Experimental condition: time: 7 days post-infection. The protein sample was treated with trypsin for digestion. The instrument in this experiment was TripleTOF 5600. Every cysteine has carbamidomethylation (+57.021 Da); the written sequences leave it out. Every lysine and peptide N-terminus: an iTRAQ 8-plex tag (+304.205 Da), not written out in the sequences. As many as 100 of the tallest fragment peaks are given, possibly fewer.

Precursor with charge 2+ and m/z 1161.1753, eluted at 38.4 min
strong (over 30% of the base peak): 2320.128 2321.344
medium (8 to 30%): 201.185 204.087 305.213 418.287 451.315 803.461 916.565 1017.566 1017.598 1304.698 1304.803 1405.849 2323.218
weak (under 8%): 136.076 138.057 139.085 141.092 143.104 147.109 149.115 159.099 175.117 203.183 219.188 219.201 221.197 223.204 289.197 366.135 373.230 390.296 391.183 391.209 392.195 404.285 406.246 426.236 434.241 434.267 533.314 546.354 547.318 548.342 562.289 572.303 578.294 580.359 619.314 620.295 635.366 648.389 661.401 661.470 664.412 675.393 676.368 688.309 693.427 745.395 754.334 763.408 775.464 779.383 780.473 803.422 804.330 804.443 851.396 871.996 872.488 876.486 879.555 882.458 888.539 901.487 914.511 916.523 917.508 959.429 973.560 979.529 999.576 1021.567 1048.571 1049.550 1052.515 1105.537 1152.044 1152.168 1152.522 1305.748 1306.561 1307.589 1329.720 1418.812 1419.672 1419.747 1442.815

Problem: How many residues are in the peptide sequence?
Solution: Number of residues: 15.

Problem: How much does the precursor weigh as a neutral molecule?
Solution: By the relation M = (m/z − 1.00728) × 2, M is 2320.336 Da.

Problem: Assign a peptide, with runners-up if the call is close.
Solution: {"IQEQLTPSQIVSLEK": "99%"}

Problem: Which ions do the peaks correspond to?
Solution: 305.213 is intact tag; 390.296 is a1; 451.315 is y1; 546.354 is b2; 580.359 is y2; 675.393 is b3; 775.464 is a4; 780.473 is y4; 803.461 is b4; 879.555 is y5; 888.539 is a5; 916.523 is b5; 999.576 is b6-H2O; 1017.598 is b6; 1152.168 is precursor-H2O++; 1329.720 is b9; 1442.815 is b10; 2321.344 is precursor

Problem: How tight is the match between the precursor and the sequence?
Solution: Calculation gives m/z 1161.1804, hence an error of -4.4 ppm.